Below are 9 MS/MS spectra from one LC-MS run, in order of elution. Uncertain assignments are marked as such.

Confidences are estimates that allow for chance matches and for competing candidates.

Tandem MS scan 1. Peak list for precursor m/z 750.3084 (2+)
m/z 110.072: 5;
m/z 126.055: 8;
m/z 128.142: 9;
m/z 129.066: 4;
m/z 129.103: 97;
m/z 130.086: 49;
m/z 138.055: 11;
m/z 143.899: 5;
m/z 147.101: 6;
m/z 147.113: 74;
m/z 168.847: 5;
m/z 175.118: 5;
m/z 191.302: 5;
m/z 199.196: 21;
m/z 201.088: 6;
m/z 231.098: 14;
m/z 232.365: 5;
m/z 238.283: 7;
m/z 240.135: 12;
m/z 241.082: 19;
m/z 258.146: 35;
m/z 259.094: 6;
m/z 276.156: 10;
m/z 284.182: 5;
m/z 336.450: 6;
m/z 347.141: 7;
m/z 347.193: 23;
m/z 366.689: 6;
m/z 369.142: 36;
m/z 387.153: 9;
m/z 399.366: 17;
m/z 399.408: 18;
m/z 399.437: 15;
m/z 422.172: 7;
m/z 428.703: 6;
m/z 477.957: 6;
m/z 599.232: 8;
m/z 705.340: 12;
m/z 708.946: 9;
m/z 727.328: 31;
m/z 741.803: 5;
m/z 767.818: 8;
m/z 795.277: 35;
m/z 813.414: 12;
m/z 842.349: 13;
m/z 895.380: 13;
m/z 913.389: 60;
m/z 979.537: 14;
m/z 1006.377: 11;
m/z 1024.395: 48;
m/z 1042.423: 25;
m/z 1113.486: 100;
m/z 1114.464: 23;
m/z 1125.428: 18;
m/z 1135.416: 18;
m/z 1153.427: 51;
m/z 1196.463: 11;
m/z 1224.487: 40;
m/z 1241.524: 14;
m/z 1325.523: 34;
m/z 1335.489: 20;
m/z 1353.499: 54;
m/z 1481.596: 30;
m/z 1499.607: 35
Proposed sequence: EEQAEADGTAEAEK with a sodium ion in place of a proton (+21.982 Da) (unlocalised)
Confidence: strong, 90%
Annotation:
m/z 110.072: 5 [?];
m/z 126.055: 8 [?];
m/z 128.142: 9 [?];
m/z 129.066: 4 [?];
m/z 129.103: 97 [y1-H2O];
m/z 130.086: 49 [y1-NH3];
m/z 138.055: 11 [?];
m/z 143.899: 5 [?];
m/z 147.101: 6 [?];
m/z 147.113: 74 [y1];
m/z 168.847: 5 [?];
m/z 175.118: 5 [?];
m/z 191.302: 5 [?];
m/z 199.196: 21 [?];
m/z 201.088: 6 [internal-AE];
m/z 231.098: 14 [a2];
m/z 232.365: 5 [?];
m/z 238.283: 7 [?];
m/z 240.135: 12 [?];
m/z 241.082: 19 [b2-H2O];
m/z 258.146: 35 [y2-H2O];
m/z 259.094: 6 [b2];
m/z 276.156: 10 [y2];
m/z 284.182: 5 [?];
m/z 336.450: 6 [?];
m/z 347.141: 7 [?];
m/z 347.193: 23 [y3];
m/z 366.689: 6 [?];
m/z 369.142: 36 [b3-H2O];
m/z 387.153: 9 [b3];
m/z 399.366: 17 [?];
m/z 399.408: 18 [?];
m/z 399.437: 15 [?];
m/z 422.172: 7 [?];
m/z 428.703: 6 [?];
m/z 477.957: 6 [?];
m/z 599.232: 8 [?];
m/z 705.340: 12 [y7];
m/z 708.946: 9 [?];
m/z 727.328: 31 [?];
m/z 741.803: 5 [parent-NH3²⁺];
m/z 767.818: 8 [?];
m/z 795.277: 35 [b7];
m/z 813.414: 12 [?];
m/z 842.349: 13 [y8];
m/z 895.380: 13 [y9-H2O];
m/z 913.389: 60 [y9];
m/z 979.537: 14 [?];
m/z 1006.377: 11 [b10-H2O];
m/z 1024.395: 48 [b10];
m/z 1042.423: 25 [y10];
m/z 1113.486: 100 [y11];
m/z 1114.464: 23 [?];
m/z 1125.428: 18 [a11];
m/z 1135.416: 18 [b11-H2O];
m/z 1153.427: 51 [b11];
m/z 1196.463: 11 [?];
m/z 1224.487: 40 [y12-NH3];
m/z 1241.524: 14 [y12];
m/z 1325.523: 34 [?];
m/z 1335.489: 20 [b13-H2O];
m/z 1353.499: 54 [b13];
m/z 1481.596: 30 [?];
m/z 1499.607: 35 [parent]

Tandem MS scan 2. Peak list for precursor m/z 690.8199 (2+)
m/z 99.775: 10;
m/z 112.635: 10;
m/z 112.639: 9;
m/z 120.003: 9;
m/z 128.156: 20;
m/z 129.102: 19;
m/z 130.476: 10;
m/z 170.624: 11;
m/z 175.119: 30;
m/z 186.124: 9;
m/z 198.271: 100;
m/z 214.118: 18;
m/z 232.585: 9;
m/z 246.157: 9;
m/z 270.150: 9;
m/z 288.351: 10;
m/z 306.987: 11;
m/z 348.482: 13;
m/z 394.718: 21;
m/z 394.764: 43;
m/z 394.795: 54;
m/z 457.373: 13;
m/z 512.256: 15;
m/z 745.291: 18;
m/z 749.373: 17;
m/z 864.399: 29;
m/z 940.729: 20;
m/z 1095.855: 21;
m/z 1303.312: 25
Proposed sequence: VNSTNDNNQFAR selected as M+1
Confidence: strong, 90%
Organism: Schistosoma mansoni | Order not fixed by the main ion series: V1-N2, S3-N5, N7-F10
Annotation:
m/z 99.775: 10 [?];
m/z 112.635: 10 [?];
m/z 112.639: 9 [?];
m/z 120.003: 9 [?];
m/z 128.156: 20 [?];
m/z 129.102: 19 [?];
m/z 130.476: 10 [?];
m/z 170.624: 11 [?];
m/z 175.119: 30 [y1];
m/z 186.124: 9 [a2];
m/z 198.271: 100 [?];
m/z 214.118: 18 [b2];
m/z 232.585: 9 [?];
m/z 246.157: 9 [y2];
m/z 270.150: 9 [?];
m/z 288.351: 10 [?];
m/z 306.987: 11 [?];
m/z 348.482: 13 [?];
m/z 394.718: 21 [?];
m/z 394.764: 43 [?];
m/z 394.795: 54 [?];
m/z 457.373: 13 [?];
m/z 512.256: 15 [?];
m/z 745.291: 18 [?];
m/z 749.373: 17 [y6];
m/z 864.399: 29 [y7];
m/z 940.729: 20 [?];
m/z 1095.855: 21 [?];
m/z 1303.312: 25 [?]

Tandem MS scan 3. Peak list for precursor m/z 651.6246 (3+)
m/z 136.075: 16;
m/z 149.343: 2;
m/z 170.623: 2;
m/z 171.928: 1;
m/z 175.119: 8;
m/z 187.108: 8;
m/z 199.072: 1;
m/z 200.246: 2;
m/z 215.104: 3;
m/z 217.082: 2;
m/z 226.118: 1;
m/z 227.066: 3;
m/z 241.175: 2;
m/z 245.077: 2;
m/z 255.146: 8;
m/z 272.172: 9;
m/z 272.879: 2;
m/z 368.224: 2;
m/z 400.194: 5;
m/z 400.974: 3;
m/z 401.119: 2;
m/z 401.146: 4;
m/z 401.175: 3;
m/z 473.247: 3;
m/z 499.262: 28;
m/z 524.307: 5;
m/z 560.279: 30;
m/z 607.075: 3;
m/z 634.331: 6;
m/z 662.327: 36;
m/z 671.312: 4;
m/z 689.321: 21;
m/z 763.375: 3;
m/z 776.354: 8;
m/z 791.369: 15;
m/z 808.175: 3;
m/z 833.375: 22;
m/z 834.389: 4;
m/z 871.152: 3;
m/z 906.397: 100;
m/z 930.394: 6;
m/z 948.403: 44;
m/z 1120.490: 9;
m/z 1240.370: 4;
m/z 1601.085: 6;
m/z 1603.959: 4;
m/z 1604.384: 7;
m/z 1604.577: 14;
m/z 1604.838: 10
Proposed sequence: (+57.02)-RGEVYEDVDGSESSNPR
Confidence: moderate, 75%
Annotation:
m/z 136.075: 16 [immonium Y];
m/z 149.343: 2 [?];
m/z 170.623: 2 [?];
m/z 171.928: 1 [?];
m/z 175.119: 8 [y1];
m/z 187.108: 8 [internal-DV-CO];
m/z 199.072: 1 [internal-SE-H2O];
m/z 200.246: 2 [?];
m/z 215.104: 3 [internal-DV];
m/z 217.082: 2 [internal-SE];
m/z 226.118: 1 [?];
m/z 227.066: 3 [internal-ED-H2O];
m/z 241.175: 2 [?];
m/z 245.077: 2 [internal-ED];
m/z 255.146: 8 [y2-NH3];
m/z 272.172: 9 [y2];
m/z 272.879: 2 [?];
m/z 368.224: 2 [?];
m/z 400.194: 5 [b3];
m/z 400.974: 3 [?];
m/z 401.119: 2 [?];
m/z 401.146: 4 [?];
m/z 401.175: 3 [?];
m/z 473.247: 3 [y4];
m/z 499.262: 28 [b4];
m/z 524.307: 5 [?];
m/z 560.279: 30 [y5];
m/z 607.075: 3 [?];
m/z 634.331: 6 [a5];
m/z 662.327: 36 [b5];
m/z 671.312: 4 [y6-H2O];
m/z 689.321: 21 [y6];
m/z 763.375: 3 [a6];
m/z 776.354: 8 [y7];
m/z 791.369: 15 [b6];
m/z 808.175: 3 [?];
m/z 833.375: 22 [y8];
m/z 834.389: 4 [?];
m/z 871.152: 3 [?];
m/z 906.397: 100 [b7];
m/z 930.394: 6 [y9-H2O];
m/z 948.403: 44 [y9];
m/z 1120.490: 9 [b9];
m/z 1240.370: 4 [?];
m/z 1601.085: 6 [?];
m/z 1603.959: 4 [?];
m/z 1604.384: 7 [?];
m/z 1604.577: 14 [?];
m/z 1604.838: 10 [?]

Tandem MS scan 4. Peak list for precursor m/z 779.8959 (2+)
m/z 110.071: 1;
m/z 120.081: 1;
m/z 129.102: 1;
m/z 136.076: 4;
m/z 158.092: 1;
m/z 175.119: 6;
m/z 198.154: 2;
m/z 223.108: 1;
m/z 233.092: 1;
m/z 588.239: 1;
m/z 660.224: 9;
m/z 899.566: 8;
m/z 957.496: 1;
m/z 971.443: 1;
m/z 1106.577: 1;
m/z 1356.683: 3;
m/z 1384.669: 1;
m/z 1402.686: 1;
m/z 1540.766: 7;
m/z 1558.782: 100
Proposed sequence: YSANSDIVVITAGAR + a sodium ion in place of a proton (+21.982 Da) (site open)
Confidence: weak, 40%
Annotation:
m/z 110.071: 1 [?];
m/z 120.081: 1 [?];
m/z 129.102: 1 [?];
m/z 136.076: 4 [immonium Y];
m/z 158.092: 1 [y1-NH3];
m/z 175.119: 6 [y1];
m/z 198.154: 2 [?];
m/z 223.108: 1 [a2];
m/z 233.092: 1 [b2-H2O];
m/z 588.239: 1 [?];
m/z 660.224: 9 [b6];
m/z 899.566: 8 [y9];
m/z 957.496: 1 [?];
m/z 971.443: 1 [b9];
m/z 1106.577: 1 [y11-NH3];
m/z 1356.683: 3 [a14];
m/z 1384.669: 1 [b14];
m/z 1402.686: 1 [?];
m/z 1540.766: 7 [?];
m/z 1558.782: 100 [parent]

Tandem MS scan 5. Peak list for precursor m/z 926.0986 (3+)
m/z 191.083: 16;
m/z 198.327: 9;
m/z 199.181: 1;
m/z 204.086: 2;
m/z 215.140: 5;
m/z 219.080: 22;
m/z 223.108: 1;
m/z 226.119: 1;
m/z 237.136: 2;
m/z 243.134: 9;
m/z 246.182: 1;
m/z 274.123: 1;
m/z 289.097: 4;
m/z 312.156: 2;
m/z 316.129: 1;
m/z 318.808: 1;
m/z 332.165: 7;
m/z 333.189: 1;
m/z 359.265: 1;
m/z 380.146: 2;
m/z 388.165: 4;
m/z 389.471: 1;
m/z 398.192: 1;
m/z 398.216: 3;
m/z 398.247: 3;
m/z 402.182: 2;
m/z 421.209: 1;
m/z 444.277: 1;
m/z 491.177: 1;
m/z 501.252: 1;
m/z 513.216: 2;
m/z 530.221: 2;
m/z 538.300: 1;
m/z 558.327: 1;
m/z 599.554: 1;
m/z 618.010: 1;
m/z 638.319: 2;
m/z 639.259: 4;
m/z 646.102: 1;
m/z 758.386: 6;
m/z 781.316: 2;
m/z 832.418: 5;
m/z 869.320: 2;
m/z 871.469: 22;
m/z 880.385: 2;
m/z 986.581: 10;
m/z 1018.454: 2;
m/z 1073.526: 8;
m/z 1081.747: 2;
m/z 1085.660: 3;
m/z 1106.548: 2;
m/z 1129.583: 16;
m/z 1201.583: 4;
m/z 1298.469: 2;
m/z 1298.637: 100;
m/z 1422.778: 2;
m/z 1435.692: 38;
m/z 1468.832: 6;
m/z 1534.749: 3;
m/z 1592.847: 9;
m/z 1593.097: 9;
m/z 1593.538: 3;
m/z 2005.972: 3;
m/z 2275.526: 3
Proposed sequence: SMIESYELC(+57.02)QVHPQSDIGYYSLR selected as M+1
Confidence: strong, 90%
Organism: Schistosoma mansoni | Order not fixed by the main ion series: S1-M2, E4-Q10, S15-D16, G18-Y19, Y20-R23
Annotation:
m/z 191.083: 16 [a2];
m/z 198.327: 9 [?];
m/z 199.181: 1 [?];
m/z 204.086: 2 [?];
m/z 215.140: 5 [internal-IE-CO];
m/z 219.080: 22 [b2];
m/z 223.108: 1 [?];
m/z 226.119: 1 [internal-PQ];
m/z 237.136: 2 [internal-VH];
m/z 243.134: 9 [internal-IE];
m/z 246.182: 1 [?];
m/z 274.123: 1 [internal-LC(+57.02)];
m/z 289.097: 4 [internal-C(+57.02)Q];
m/z 312.156: 2 [?];
m/z 316.129: 1 [?];
m/z 318.808: 1 [?];
m/z 332.165: 7 [b3];
m/z 333.189: 1 [?];
m/z 359.265: 1 [?];
m/z 380.146: 2 [internal-ESY];
m/z 388.165: 4 [internal-C(+57.02)QV];
m/z 389.471: 1 [?];
m/z 398.192: 1 [?];
m/z 398.216: 3 [?];
m/z 398.247: 3 [?];
m/z 402.182: 2 [internal-LC(+57.02)Q];
m/z 421.209: 1 [?];
m/z 444.277: 1 [?];
m/z 491.177: 1 [?];
m/z 501.252: 1 [internal-LC(+57.02)QV];
m/z 513.216: 2 [?];
m/z 530.221: 2 [b5-H2O];
m/z 538.300: 1 [y4];
m/z 558.327: 1 [?];
m/z 599.554: 1 [?];
m/z 618.010: 1 [?];
m/z 638.319: 2 [?];
m/z 639.259: 4 [?];
m/z 646.102: 1 [?];
m/z 758.386: 6 [y6];
m/z 781.316: 2 [?];
m/z 832.418: 5 [?];
m/z 869.320: 2 [?];
m/z 871.469: 22 [y7];
m/z 880.385: 2 [?];
m/z 986.581: 10 [?];
m/z 1018.454: 2 [?];
m/z 1073.526: 8 [y9];
m/z 1081.747: 2 [?];
m/z 1085.660: 3 [?];
m/z 1106.548: 2 [?];
m/z 1129.583: 16 [?];
m/z 1201.583: 4 [y10];
m/z 1298.469: 2 [?];
m/z 1298.637: 100 [y11];
m/z 1422.778: 2 [?];
m/z 1435.692: 38 [y12];
m/z 1468.832: 6 [?];
m/z 1534.749: 3 [y13];
m/z 1592.847: 9 [?];
m/z 1593.097: 9 [?];
m/z 1593.538: 3 [?];
m/z 2005.972: 3 [?];
m/z 2275.526: 3 [?]

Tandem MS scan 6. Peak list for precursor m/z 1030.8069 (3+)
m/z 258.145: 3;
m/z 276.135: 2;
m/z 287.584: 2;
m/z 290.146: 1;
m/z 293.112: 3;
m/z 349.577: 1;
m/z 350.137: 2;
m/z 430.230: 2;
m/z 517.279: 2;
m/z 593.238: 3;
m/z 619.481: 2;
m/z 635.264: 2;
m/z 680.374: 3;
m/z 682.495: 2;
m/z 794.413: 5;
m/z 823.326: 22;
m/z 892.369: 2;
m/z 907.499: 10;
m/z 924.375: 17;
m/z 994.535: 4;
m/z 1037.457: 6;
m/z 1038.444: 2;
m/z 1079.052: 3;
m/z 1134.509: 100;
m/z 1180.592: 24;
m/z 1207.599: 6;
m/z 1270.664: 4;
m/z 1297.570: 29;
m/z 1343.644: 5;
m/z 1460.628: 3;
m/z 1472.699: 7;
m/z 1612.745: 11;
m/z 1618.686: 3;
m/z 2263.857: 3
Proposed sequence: (+57.02)-ISTALHNLSGEYEGTYYPLTGMSEEDR
Confidence: moderate, 70%
Annotation:
m/z 258.145: 3 [b2];
m/z 276.135: 2 [?];
m/z 287.584: 2 [?];
m/z 290.146: 1 [y2];
m/z 293.112: 3 [internal-EY];
m/z 349.577: 1 [?];
m/z 350.137: 2 [internal-GEY];
m/z 430.230: 2 [b4];
m/z 517.279: 2 [b10-H2O²⁺];
m/z 593.238: 3 [?];
m/z 619.481: 2 [?];
m/z 635.264: 2 [y5];
m/z 680.374: 3 [b6];
m/z 682.495: 2 [?];
m/z 794.413: 5 [b7];
m/z 823.326: 22 [y7];
m/z 892.369: 2 [?];
m/z 907.499: 10 [b8];
m/z 924.375: 17 [y8];
m/z 994.535: 4 [b9];
m/z 1037.457: 6 [y9];
m/z 1038.444: 2 [?];
m/z 1079.052: 3 [?];
m/z 1134.509: 100 [y10];
m/z 1180.592: 24 [b11];
m/z 1207.599: 6 [?];
m/z 1270.664: 4 [?];
m/z 1297.570: 29 [y11];
m/z 1343.644: 5 [b12];
m/z 1460.628: 3 [y12];
m/z 1472.699: 7 [b13];
m/z 1612.745: 11 [b15-H2O];
m/z 1618.686: 3 [y14];
m/z 2263.857: 3 [?]

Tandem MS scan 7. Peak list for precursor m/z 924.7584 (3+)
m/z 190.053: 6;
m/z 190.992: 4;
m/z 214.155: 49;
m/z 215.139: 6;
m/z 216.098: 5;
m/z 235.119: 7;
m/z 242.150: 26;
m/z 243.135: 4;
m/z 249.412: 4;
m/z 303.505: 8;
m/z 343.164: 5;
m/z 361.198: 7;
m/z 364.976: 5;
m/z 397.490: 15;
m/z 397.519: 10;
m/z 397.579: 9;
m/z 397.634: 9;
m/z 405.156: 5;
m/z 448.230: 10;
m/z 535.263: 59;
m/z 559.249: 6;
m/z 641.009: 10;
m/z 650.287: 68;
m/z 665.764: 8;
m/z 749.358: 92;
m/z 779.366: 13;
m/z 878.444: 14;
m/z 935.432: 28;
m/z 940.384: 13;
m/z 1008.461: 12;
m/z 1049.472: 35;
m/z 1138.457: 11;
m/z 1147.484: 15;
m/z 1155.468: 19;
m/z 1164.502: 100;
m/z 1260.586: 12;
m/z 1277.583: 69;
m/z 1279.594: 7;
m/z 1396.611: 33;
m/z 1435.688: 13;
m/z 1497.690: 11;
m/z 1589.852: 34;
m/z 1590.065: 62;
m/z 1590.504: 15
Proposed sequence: (+57.02)-LANTPHTDTWSDVIDNWVDSSWR
Confidence: weak, 60%
Annotation:
m/z 190.053: 6 [?];
m/z 190.992: 4 [?];
m/z 214.155: 49 [a2];
m/z 215.139: 6 [?];
m/z 216.098: 5 [internal-NT];
m/z 235.119: 7 [internal-PH];
m/z 242.150: 26 [b2];
m/z 243.135: 4 [?];
m/z 249.412: 4 [?];
m/z 303.505: 8 [?];
m/z 343.164: 5 [?];
m/z 361.198: 7 [y2];
m/z 364.976: 5 [?];
m/z 397.490: 15 [?];
m/z 397.519: 10 [?];
m/z 397.579: 9 [?];
m/z 397.634: 9 [?];
m/z 405.156: 5 [?];
m/z 448.230: 10 [y3];
m/z 535.263: 59 [y4];
m/z 559.249: 6 [?];
m/z 641.009: 10 [?];
m/z 650.287: 68 [y5];
m/z 665.764: 8 [?];
m/z 749.358: 92 [y6];
m/z 779.366: 13 [?];
m/z 878.444: 14 [?];
m/z 935.432: 28 [y7];
m/z 940.384: 13 [?];
m/z 1008.461: 12 [b9];
m/z 1049.472: 35 [y8];
m/z 1138.457: 11 [?];
m/z 1147.484: 15 [y9-NH3];
m/z 1155.468: 19 [?];
m/z 1164.502: 100 [y9];
m/z 1260.586: 12 [y10-NH3];
m/z 1277.583: 69 [y10];
m/z 1279.594: 7 [?];
m/z 1396.611: 33 [b12];
m/z 1435.688: 13 [?];
m/z 1497.690: 11 [?];
m/z 1589.852: 34 [?];
m/z 1590.065: 62 [?];
m/z 1590.504: 15 [?]

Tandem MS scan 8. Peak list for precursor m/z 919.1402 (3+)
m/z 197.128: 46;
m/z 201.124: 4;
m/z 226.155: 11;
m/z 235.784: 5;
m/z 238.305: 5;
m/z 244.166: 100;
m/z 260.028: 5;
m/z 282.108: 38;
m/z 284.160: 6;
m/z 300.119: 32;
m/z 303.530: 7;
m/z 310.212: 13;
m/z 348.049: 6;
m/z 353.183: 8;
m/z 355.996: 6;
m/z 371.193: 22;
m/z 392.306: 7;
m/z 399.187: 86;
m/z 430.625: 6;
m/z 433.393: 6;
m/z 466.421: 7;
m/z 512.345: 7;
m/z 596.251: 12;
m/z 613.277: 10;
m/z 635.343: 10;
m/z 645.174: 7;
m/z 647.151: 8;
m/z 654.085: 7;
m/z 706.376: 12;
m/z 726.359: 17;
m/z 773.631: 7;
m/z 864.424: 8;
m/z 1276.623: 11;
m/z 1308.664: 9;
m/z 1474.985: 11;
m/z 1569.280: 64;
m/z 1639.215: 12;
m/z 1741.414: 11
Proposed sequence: DSPVIPLC(+57.02)NQLLQEQAELAIYDPK selected as M+1
Confidence: strong, 85%
Organism: Schistosoma mansoni | Order not fixed by the main ion series: D1-P3, I5-L18, I20-D22, P23-K24
Annotation:
m/z 197.128: 46 [internal-PV];
m/z 201.124: 4 [?];
m/z 226.155: 11 [y2-H2O];
m/z 235.784: 5 [?];
m/z 238.305: 5 [?];
m/z 244.166: 100 [y2];
m/z 260.028: 5 [?];
m/z 282.108: 38 [b3-H2O];
m/z 284.160: 6 [internal-SPV];
m/z 300.119: 32 [b3];
m/z 303.530: 7 [?];
m/z 310.212: 13 [internal-PVI];
m/z 348.049: 6 [?];
m/z 353.183: 8 [?];
m/z 355.996: 6 [?];
m/z 371.193: 22 [a4];
m/z 392.306: 7 [?];
m/z 399.187: 86 [b4];
m/z 430.625: 6 [?];
m/z 433.393: 6 [?];
m/z 466.421: 7 [?];
m/z 512.345: 7 [?];
m/z 596.251: 12 [?];
m/z 613.277: 10 [internal-PLC(+57.02)NQ];
m/z 635.343: 10 [y5];
m/z 645.174: 7 [?];
m/z 647.151: 8 [?];
m/z 654.085: 7 [?];
m/z 706.376: 12 [y6];
m/z 726.359: 17 [internal-PLC(+57.02)NQL];
m/z 773.631: 7 [?];
m/z 864.424: 8 [b8-H2O];
m/z 1276.623: 11 [?];
m/z 1308.664: 9 [?];
m/z 1474.985: 11 [?];
m/z 1569.280: 64 [?];
m/z 1639.215: 12 [?];
m/z 1741.414: 11 [?]

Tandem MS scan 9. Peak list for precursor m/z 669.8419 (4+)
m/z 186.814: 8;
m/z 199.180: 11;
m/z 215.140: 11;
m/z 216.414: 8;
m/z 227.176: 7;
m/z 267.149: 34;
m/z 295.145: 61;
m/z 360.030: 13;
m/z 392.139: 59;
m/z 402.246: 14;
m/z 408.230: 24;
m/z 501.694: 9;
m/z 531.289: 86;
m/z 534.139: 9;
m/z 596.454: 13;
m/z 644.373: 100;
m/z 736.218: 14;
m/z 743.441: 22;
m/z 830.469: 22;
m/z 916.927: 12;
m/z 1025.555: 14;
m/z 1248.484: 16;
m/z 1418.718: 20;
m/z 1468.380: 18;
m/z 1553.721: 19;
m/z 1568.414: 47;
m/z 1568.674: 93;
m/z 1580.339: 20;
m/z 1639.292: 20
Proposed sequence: FFLIEDMANLTHLNDASVLENLR selected as M+1
Confidence: weak, 40%
Lower-ranked matches: FFLIEDMANLTHLN(+0.98)DASVLENLR, very weak, 25%; FFLIEDMAN(+0.98)LTHLNDASVLENLR, very weak, 25%
A deamidated peptide is hard to tell from a heavier isotope of the unmodified one.
Annotation under the best match:
m/z 186.814: 8 [?];
m/z 199.180: 11 [internal-LI-CO];
m/z 215.140: 11 [internal-LT];
m/z 216.414: 8 [?];
m/z 227.176: 7 [internal-LI];
m/z 267.149: 34 [a2];
m/z 295.145: 61 [b2];
m/z 360.030: 13 [?];
m/z 392.139: 59 [?];
m/z 402.246: 14 [y3];
m/z 408.230: 24 [b3];
m/z 501.694: 9 [?];
m/z 531.289: 86 [y4];
m/z 534.139: 9 [?];
m/z 596.454: 13 [?];
m/z 644.373: 100 [y5];
m/z 736.218: 14 [?];
m/z 743.441: 22 [y6];
m/z 830.469: 22 [y7];
m/z 916.927: 12 [?];
m/z 1025.555: 14 [?];
m/z 1248.484: 16 [?];
m/z 1418.718: 20 [?];
m/z 1468.380: 18 [?];
m/z 1553.721: 19 [?];
m/z 1568.414: 47 [?];
m/z 1568.674: 93 [?];
m/z 1580.339: 20 [?];
m/z 1639.292: 20 [?]

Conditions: In terms of species, the sample is from Schistosoma mansoni. Sample details: material: esophageal fragment; time: adult, 45 days after mouse infection. Peptides were generated by digestion with trypsin.